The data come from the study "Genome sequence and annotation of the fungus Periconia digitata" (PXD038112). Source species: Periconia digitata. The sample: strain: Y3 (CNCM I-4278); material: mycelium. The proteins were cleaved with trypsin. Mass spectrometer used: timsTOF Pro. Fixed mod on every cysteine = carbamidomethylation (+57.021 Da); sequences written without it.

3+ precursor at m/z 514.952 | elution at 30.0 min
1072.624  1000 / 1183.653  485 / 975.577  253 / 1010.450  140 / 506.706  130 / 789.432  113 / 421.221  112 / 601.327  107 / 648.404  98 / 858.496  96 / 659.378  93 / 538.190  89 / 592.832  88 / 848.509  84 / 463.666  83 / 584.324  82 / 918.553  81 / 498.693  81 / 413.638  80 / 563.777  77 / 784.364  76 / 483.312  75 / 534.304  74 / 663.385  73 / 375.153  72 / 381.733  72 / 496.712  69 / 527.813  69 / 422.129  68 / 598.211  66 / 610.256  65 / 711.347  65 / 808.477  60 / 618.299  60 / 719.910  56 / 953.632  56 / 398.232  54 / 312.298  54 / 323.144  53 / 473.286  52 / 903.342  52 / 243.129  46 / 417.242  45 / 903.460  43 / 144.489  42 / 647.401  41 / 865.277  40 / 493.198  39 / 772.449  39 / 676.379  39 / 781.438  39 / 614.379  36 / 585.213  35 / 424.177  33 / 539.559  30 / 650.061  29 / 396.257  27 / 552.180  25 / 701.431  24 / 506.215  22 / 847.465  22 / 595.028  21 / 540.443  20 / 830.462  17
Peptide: DLLEPGASILLHHK [90%]
Elemental formula: C70H115N19O20
Monoisotopic mass: 1541.8566 Da
Explained intensity: 40%
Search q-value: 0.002
Organism: Periconia digitata
Observed mass: 1541.834 Da
Residues the ladder does not order: D1-L3, A7-I9, L11-K14
Identified fragments: y(4) at 534.304 | y(5) at 647.401 | y(8) at 918.553 | y(9) at 975.577 | y(10) at 1072.624 | y(11) 2+ at 601.327 | y(10)-H2O 2+ at 527.813 | y(11)-H2O at 1183.653 | y(11)-NH3 2+ at 592.832